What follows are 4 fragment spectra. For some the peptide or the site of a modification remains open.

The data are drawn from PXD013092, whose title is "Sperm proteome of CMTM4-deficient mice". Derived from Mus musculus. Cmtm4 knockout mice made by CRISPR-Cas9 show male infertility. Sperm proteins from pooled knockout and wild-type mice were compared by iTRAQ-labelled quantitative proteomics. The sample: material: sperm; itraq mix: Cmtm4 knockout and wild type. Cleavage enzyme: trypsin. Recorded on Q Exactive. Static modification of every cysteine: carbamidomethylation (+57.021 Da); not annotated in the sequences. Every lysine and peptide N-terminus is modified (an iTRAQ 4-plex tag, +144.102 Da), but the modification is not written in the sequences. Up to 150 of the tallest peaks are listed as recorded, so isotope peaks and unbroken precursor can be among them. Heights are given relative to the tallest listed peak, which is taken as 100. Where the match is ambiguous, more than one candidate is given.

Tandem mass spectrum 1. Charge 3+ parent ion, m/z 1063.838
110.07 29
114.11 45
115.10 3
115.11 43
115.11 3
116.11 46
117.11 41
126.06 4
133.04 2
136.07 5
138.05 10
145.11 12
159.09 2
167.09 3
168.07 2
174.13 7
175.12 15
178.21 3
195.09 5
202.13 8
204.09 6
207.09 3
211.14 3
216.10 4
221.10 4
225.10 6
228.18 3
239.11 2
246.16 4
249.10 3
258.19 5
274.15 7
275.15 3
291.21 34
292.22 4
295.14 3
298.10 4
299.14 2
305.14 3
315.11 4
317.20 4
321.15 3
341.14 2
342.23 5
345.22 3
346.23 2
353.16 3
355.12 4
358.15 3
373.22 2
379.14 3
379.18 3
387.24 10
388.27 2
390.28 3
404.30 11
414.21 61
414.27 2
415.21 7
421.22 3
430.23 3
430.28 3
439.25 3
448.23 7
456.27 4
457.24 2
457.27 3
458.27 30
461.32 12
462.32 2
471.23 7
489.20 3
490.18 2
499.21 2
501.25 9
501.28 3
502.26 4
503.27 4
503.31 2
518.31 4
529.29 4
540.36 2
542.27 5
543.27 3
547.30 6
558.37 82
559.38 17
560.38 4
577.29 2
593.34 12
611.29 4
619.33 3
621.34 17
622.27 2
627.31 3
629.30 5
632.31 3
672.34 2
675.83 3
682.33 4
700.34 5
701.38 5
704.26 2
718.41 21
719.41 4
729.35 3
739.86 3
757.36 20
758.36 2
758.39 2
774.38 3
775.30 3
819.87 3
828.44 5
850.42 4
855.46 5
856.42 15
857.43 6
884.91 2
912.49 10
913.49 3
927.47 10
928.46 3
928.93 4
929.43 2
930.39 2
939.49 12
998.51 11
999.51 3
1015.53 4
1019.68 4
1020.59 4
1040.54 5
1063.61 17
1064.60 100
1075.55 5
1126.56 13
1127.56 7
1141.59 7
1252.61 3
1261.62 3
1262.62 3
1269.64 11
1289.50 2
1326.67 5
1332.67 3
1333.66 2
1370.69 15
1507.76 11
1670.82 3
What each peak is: 291.21 -> y1 | 404.30 -> y2 | 461.32 -> y3 | 558.37 -> y4 | 718.41 -> y5 | 855.46 -> y6 | 912.49 -> y7 | 1075.55 -> y8 | 1261.62 -> y9 | 1332.67 -> y10 | 202.13 -> b1 | 414.21 -> b3 | 471.23 -> b4 | 542.27 -> b5 | 629.30 -> b6 | 700.34 -> b7 | 757.36 -> b8 | 856.42 -> b9 | 927.47 -> b10 | 998.51 -> b11 | 1126.56 -> b12 | 632.31 -> b13^2 | 675.83 -> b14^2 | 739.86 -> b15^2 | 819.87 -> b16^2 | 928.93 -> b18^2 | 540.36 -> y4-H2O | 701.38 -> y5-NH3 | 448.23 -> y7-NH3^2 | 611.29 -> b6-H2O | 682.33 -> b7-H2O | 174.13 -> a1 | 672.34 -> a7 | 828.44 -> a9 | 167.09 -> internal GH-CO | 195.09 -> internal GH | 207.09 -> internal HS-H2O | 216.10 -> internal SQ | 225.10 -> internal HS | 298.10 -> internal HC | 315.11 -> internal CPG | 341.14 -> internal PN(+0.98)GA | 353.16 -> internal QHS | 355.12 -> internal GHC | 358.15 -> internal YGH | 379.14 -> internal CFA | 499.21 -> internal PN(+0.98)GASA | 110.07 -> immonium H | 133.04 -> immonium C(cam) | 136.07 -> immonium Y | 159.09 -> immonium W | 145.11 -> tag ion | 114.11 -> reporter | 115.10 -> reporter | 115.11 -> reporter | 115.11 -> reporter | 116.11 -> reporter | 117.11 -> reporter | 292.22 -> y1 13C | 415.21 -> b3 13C | 462.32 -> y3 13C | 543.27 -> b5 13C | 559.38 -> y4 13C | 560.38 -> y4 13C2 | 719.41 -> y5 13C | 758.36 -> b8 13C | 857.43 -> b9 13C | 913.49 -> y7 13C | 928.46 -> b10 13C | 999.51 -> b11 13C | 1127.56 -> b12 13C | 1262.62 -> y9 13C | 1333.66 -> y10 13C
ID: GPN(+0.98)GASAGVAAQHSQCFAAWYGHCPGLK selected as M+1 [fairly high]
Modifications: deamidation on N3 | Calculated mass: 3187.4960 Da | Bonds covered: 25 of 27

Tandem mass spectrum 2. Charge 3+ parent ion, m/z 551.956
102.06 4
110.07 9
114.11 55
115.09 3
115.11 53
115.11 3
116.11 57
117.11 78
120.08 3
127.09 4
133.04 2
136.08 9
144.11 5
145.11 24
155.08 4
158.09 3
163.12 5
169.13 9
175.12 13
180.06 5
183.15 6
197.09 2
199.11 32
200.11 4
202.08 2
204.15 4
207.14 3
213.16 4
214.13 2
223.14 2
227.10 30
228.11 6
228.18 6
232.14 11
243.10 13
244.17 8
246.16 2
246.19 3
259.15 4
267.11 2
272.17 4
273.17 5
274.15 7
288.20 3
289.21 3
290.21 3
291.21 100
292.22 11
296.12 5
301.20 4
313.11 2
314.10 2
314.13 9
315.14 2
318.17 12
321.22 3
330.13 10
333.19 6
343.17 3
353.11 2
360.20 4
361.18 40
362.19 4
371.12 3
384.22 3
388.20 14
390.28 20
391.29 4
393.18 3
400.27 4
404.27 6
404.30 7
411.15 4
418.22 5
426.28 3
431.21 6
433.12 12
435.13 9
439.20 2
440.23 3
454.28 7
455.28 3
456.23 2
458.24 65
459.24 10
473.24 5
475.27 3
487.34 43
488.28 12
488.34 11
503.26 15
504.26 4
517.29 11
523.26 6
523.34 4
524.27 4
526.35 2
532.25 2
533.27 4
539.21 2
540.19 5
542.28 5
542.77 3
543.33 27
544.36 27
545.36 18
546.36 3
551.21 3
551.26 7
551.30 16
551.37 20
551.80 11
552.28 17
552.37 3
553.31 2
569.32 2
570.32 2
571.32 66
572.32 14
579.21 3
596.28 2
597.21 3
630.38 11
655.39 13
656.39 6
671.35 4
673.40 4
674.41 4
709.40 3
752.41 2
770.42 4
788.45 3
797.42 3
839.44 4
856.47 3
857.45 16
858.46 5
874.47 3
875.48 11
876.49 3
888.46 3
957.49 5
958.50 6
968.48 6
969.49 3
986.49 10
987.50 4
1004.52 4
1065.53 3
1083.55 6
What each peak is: 291.21 -> y1 | 390.28 -> y2 | 487.34 -> y3 | 244.17 -> y3^2 | 544.36 -> y4 | 673.40 -> y5 | 770.42 -> y6 | 857.45 -> y7 | 986.49 -> y8 | 1083.55 -> y9 | 542.28 -> y9^2 | 232.14 -> b1 | 361.18 -> b2 | 458.24 -> b3 | 571.32 -> b4 | 797.42 -> b6 | 526.35 -> y4-H2O | 655.39 -> y5-H2O | 752.41 -> y6-H2O | 839.44 -> y7-H2O | 968.48 -> y8-H2O | 1065.53 -> y9-H2O | 533.27 -> y9-H2O^2 | 343.17 -> b2-H2O | 440.23 -> b3-H2O | 204.15 -> a1 | 333.19 -> a2 | 543.33 -> a4 | 127.09 -> internal GP-CO | 155.08 -> internal GP | 199.11 -> internal EP-CO | 227.10 -> internal EP | 296.12 -> internal PES-H2O | 314.10 -> internal ESN(-17.03) | 314.13 -> internal PES | 371.12 -> internal SN(-17.03)EG | 411.15 -> internal PESN(-17.03) | 540.19 -> internal PESN(-17.03)E | 597.21 -> internal PESN(-17.03)EG | 102.06 -> immonium E | 145.11 -> tag ion | 114.11 -> reporter | 115.11 -> reporter | 115.11 -> reporter | 116.11 -> reporter | 117.11 -> reporter | 200.11 -> internal EP-CO 13C | 228.11 -> internal EP 13C | 292.22 -> y1 13C | 315.14 -> internal PES 13C | 362.19 -> b2 13C | 391.29 -> y2 13C | 459.24 -> b3 13C | 488.34 -> y3 13C | 542.77 -> y9^2 13C | 545.36 -> y4 13C | 546.36 -> y4 13C2 | 572.32 -> b4 13C | 656.39 -> y5-H2O 13C | 858.46 -> y7 13C | 969.49 -> y8-H2O 13C | 987.50 -> y8 13C
ID: SEPIPESN(-17.03)EGPVK [medium]

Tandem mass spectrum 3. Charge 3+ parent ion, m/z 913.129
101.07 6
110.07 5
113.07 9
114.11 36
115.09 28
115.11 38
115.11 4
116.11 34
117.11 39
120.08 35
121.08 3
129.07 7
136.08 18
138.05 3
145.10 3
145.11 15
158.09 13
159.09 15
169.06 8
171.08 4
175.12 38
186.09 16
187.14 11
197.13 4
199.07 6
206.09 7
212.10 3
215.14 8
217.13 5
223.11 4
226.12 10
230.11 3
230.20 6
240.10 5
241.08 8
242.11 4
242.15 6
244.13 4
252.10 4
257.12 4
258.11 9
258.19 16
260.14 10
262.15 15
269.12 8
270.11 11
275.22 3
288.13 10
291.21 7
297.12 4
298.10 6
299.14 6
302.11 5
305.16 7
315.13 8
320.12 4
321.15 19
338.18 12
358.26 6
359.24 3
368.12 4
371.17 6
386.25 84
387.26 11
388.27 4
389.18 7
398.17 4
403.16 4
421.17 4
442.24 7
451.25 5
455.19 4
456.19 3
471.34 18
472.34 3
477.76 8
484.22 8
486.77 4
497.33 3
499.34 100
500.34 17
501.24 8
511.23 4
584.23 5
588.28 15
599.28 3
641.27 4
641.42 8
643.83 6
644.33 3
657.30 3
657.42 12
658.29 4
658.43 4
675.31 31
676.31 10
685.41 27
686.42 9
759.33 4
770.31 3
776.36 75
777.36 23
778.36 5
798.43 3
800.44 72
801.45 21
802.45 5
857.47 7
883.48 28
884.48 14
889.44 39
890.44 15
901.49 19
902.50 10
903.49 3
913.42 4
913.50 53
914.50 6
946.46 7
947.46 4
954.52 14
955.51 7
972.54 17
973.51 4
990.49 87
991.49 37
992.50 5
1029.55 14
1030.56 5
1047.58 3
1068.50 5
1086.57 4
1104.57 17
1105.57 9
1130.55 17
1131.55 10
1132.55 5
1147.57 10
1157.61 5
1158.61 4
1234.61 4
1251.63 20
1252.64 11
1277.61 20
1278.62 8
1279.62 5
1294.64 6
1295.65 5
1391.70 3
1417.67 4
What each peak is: 175.12 -> y1 | 338.18 -> y2 | 501.24 -> y3 | 588.28 -> y4 | 675.31 -> y5 | 776.36 -> y6 | 889.44 -> y7 | 990.49 -> y8 | 258.19 -> b1 | 386.25 -> b2 | 499.34 -> b3 | 685.41 -> b4 | 800.44 -> b5 | 901.49 -> b6 | 972.54 -> b7 | 1029.55 -> b8 | 158.09 -> y1-NH3 | 321.15 -> y2-NH3 | 484.22 -> y3-NH3 | 657.30 -> y5-H2O | 658.29 -> y5-NH3 | 759.33 -> y6-NH3 | 883.48 -> b6-H2O | 954.52 -> b7-H2O | 230.20 -> a1 | 358.26 -> a2 | 471.34 -> a3 | 657.42 -> a4 | 129.07 -> internal AG | 187.14 -> internal TI-CO | 197.13 -> internal TI-H2O | 212.10 -> internal TAG-H2O | 215.14 -> internal TI | 230.11 -> internal TAG | 240.10 -> internal AGE-H2O | 242.15 -> internal QI | 258.11 -> internal AGE | 302.11 -> internal WD | 403.16 -> internal WDT | 101.07 -> immonium Q | 120.08 -> immonium F | 136.08 -> immonium Y | 159.09 -> immonium W | 145.11 -> tag ion | 114.11 -> reporter | 115.11 -> reporter | 115.11 -> reporter | 116.11 -> reporter | 117.11 -> reporter | 121.08 -> immonium F 13C | 387.26 -> b2 13C | 388.27 -> b2 13C2 | 472.34 -> a3 13C | 500.34 -> b3 13C | 658.43 -> a4 13C | 676.31 -> y5 13C | 686.42 -> b4 13C | 777.36 -> y6 13C | 778.36 -> y6 13C2 | 801.45 -> b5 13C | 802.45 -> b5 13C2 | 884.48 -> b6-H2O 13C | 890.44 -> y7 13C | 902.50 -> b6 13C | 955.51 -> b7-H2O 13C | 991.49 -> y8 13C | 992.50 -> y8 13C2 | 1030.56 -> b8 13C
ID: LQIWDTAGEERFRTITSSYYR selected as M+1 [high]
Modifications: only the fixed ones | Calculated mass: 2735.3789 Da | Bonds covered: 16 of 20

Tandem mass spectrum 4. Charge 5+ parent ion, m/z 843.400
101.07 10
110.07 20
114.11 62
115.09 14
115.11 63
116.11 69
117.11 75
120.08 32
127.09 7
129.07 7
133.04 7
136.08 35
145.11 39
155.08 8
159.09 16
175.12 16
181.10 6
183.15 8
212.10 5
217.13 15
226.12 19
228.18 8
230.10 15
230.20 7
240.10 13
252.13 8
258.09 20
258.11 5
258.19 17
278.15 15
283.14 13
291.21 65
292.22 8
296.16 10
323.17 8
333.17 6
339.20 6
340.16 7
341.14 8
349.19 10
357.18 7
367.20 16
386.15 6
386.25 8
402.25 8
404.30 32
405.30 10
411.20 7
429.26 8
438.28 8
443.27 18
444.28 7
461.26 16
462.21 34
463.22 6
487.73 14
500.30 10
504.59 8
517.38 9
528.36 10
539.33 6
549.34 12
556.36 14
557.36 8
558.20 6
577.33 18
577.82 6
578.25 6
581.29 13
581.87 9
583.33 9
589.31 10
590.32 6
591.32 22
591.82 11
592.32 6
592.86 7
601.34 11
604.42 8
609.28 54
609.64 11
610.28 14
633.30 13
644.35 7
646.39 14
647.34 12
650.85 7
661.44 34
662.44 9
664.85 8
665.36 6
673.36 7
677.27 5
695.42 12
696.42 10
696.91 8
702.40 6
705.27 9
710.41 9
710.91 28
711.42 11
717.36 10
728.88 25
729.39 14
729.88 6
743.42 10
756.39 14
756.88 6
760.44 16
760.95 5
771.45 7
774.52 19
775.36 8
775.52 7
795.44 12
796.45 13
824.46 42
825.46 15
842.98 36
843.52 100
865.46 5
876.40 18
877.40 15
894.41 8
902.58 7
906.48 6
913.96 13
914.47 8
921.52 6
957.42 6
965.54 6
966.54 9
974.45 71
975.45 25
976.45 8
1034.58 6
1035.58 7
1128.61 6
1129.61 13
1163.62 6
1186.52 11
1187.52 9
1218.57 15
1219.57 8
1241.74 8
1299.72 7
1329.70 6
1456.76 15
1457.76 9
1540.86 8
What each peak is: 175.12 -> y1 | 589.31 -> y5 | 717.36 -> y6 | 974.45 -> y8 | 487.73 -> y8^2 | 1218.57 -> y10 | 695.42 -> b3 | 824.46 -> b4 | 921.52 -> b5 | 461.26 -> b5^2 | 591.32 -> b7^2 | 664.85 -> b8^2 | 1456.76 -> b9 | 728.88 -> b9^2 | 1129.61 -> b17^2 | 957.42 -> y8-NH3 | 1186.52 -> y20-H2O^2 | 339.20 -> b3-H2O^2 | 1163.62 -> b7-H2O | 278.15 -> internal PPT-H2O | 296.16 -> internal PPT | 323.17 -> internal QPP | 341.14 -> internal PQN(+0.98) | 367.20 -> internal PPTA | 386.15 -> internal PCQ | 558.20 -> internal PQN(+0.98)GC | 633.30 -> internal PPYFQ | 705.27 -> internal PQN(+0.98)GCF | 101.07 -> immonium Q | 120.08 -> immonium F | 133.04 -> immonium C(cam) | 136.08 -> immonium Y | 145.11 -> tag ion | 114.11 -> reporter | 115.11 -> reporter | 116.11 -> reporter | 117.11 -> reporter | 591.82 -> b7^2 13C | 592.32 -> b7^2 13C2 | 665.36 -> b8^2 13C | 696.42 -> b3 13C | 729.39 -> b9^2 13C | 729.88 -> b9^2 13C2 | 825.46 -> b4 13C | 975.45 -> y8 13C | 976.45 -> y8 13C2 | 1219.57 -> y10 13C | 1457.76 -> b9 13C
ID: FMKEPPYFQPPTAPLPQN(+0.98)GCFPCPFPCQAQQSR selected as M+1 [fairly high]
Modifications: deamidation on N18 | Calculated mass: 4210.9769 Da | Bonds covered: 12 of 32